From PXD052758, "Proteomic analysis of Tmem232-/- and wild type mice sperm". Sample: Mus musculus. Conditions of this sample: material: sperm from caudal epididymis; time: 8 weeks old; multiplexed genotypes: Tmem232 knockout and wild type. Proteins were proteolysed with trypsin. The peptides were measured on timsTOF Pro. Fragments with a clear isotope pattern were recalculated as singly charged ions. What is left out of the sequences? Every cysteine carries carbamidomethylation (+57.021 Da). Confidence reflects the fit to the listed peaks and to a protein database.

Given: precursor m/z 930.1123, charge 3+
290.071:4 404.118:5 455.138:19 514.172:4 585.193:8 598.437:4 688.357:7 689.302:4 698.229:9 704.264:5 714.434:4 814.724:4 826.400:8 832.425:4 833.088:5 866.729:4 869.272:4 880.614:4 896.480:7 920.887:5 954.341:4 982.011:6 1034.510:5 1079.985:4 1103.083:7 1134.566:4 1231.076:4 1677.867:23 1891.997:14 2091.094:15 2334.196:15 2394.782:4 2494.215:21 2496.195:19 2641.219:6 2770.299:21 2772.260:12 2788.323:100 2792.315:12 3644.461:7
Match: YMCENQATISSKLQTCCDKPLLK (confidence 90%)
Error: +3.1 ppm; Matched intensity: 56%; Source protein: Albumin (Alb, P07724); Position in protein: 287-309; Taxon: Mus musculus
Marked peaks: 1134.566 = y9, 688.357 = y11^2, 1677.867 = y14, 1891.997 = y16, 2091.094 = y18, 1103.083 = y19^2, 2334.196 = y20, 2494.215 = y21, 455.138 = b3, 698.229 = b5, 2788.323 = prec